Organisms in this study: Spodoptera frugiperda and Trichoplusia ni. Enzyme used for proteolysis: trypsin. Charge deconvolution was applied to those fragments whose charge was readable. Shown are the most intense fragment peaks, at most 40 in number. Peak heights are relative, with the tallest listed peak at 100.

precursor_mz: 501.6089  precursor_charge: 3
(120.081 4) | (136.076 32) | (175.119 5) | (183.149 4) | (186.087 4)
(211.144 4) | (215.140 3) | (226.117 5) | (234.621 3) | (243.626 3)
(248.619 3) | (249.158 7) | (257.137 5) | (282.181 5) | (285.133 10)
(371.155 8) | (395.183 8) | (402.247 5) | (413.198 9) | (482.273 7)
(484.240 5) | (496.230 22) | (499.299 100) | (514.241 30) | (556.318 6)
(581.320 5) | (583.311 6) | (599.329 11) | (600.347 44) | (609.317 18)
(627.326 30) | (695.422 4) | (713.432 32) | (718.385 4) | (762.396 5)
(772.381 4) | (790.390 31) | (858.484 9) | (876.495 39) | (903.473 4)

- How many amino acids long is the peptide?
  It contains 12 residues.

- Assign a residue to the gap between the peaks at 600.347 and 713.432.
  Gap: 113.085 | Match: leucine or isoleucine (L/I) | Residue mass: 113.084

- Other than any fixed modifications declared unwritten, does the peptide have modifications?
  None to report.

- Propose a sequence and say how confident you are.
    HFQTIYLTPQVR: very high

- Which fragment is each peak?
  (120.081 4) F immonium | (136.076 32) Y immonium | (175.119 5) y1 | (183.149 4) unassigned | (186.087 4) unassigned
(211.144 4) unassigned | (215.140 3) int. TI | (226.117 5) int. PQ | (234.621 3) unassigned | (243.626 3) unassigned
(248.619 3) b4-H2O++ | (249.158 7) unassigned | (257.137 5) a2 | (282.181 5) unassigned | (285.133 10) b2
(371.155 8) unassigned | (395.183 8) b3-H2O | (402.247 5) y3 | (413.198 9) b3 | (482.273 7) y4-NH3
(484.240 5) unassigned | (496.230 22) b4-H2O | (499.299 100) y4 | (514.241 30) b4 | (556.318 6) unassigned
(581.320 5) unassigned | (583.311 6) unassigned | (599.329 11) a5 | (600.347 44) y5 | (609.317 18) b5-H2O
(627.326 30) b5 | (695.422 4) y6-H2O | (713.432 32) y6 | (718.385 4) unassigned | (762.396 5) a6
(772.381 4) b6-H2O | (790.390 31) b6 | (858.484 9) y7-H2O | (876.495 39) y7 | (903.473 4) b7